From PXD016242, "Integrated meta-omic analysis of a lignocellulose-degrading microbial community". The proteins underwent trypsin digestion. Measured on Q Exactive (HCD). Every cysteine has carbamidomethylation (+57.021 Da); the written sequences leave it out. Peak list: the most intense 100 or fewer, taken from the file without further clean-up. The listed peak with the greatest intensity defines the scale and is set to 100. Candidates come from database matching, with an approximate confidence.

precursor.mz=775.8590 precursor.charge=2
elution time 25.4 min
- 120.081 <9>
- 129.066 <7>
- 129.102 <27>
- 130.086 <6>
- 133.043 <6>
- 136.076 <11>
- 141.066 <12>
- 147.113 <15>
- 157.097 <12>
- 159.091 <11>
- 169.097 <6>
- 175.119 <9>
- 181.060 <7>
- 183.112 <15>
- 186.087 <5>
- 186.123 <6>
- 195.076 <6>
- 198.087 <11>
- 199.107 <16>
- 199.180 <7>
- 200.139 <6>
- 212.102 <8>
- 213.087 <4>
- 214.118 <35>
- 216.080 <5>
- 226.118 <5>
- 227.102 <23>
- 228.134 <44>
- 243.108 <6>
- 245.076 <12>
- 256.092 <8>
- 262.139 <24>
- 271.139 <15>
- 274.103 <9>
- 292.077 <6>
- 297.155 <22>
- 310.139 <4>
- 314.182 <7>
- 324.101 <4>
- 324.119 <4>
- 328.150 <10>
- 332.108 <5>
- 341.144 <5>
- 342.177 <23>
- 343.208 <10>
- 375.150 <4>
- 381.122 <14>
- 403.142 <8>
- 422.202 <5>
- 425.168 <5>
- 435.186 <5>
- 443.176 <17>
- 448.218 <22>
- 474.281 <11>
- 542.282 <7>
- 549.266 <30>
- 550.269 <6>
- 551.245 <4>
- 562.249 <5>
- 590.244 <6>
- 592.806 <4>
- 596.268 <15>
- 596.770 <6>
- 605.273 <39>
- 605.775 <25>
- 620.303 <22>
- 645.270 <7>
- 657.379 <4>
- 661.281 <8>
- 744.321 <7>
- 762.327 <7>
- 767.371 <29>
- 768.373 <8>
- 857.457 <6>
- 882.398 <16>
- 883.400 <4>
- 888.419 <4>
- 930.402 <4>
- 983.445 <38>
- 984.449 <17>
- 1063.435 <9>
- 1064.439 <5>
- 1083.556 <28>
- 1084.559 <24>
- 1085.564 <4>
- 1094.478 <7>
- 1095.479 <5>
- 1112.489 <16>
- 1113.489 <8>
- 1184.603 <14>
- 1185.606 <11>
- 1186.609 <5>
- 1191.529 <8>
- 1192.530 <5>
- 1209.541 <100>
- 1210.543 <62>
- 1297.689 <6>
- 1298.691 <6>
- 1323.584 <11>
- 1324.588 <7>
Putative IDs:
* AGVNPETDFATWDK | 0.99
PTMs: none | Bonds covered: 12 of 13 | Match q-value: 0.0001 | Taxon: Acetivibrio thermocellus
Explained peaks: 120.081 [immonium F], 129.066 [b2], 129.102 [y1-H2O], 130.086 [y1-NH3], 147.113 [y1], 157.097 [int GV], 159.091 [immonium W], 186.123 [int VN-CO], 199.107 [int PE-CO], 200.139 [a3], 212.102 [int NP], 214.118 [int VN], 227.102 [int PE], 228.134 [b3], 262.139 [y2], 271.139 [int GVN], 310.139 [int PET-H2O], 314.182 [a4], 328.150 [int PET], 341.144 [int NPE], 342.177 [b4], 422.202 [b5-NH3], 435.186 [int TDFA], 443.176 [int PETD], 448.218 [y3], 549.266 [y4], 550.269 [y4 M+1], 551.245 [b6-NH3], 590.244 [int PETDF], 596.268 [y10-H2O++], 596.770 [y10-H2O++ M+1], 605.273 [y10++], 605.775 [y10++ M+1], 620.303 [y5], 661.281 [int PETDFA], 767.371 [y6], 768.373 [y6 M+1], 882.398 [y7], 883.400 [y7 M+1], 983.445 [y8], 984.449 [y8 M+1], 1094.478 [y9-H2O], 1095.479 [y9-H2O M+1], 1112.489 [y9], 1113.489 [y9 M+1], 1191.529 [y10-H2O], 1192.530 [y10-H2O M+1], 1209.541 [y10], 1210.543 [y10 M+1], 1323.584 [y11], 1324.588 [y11 M+1]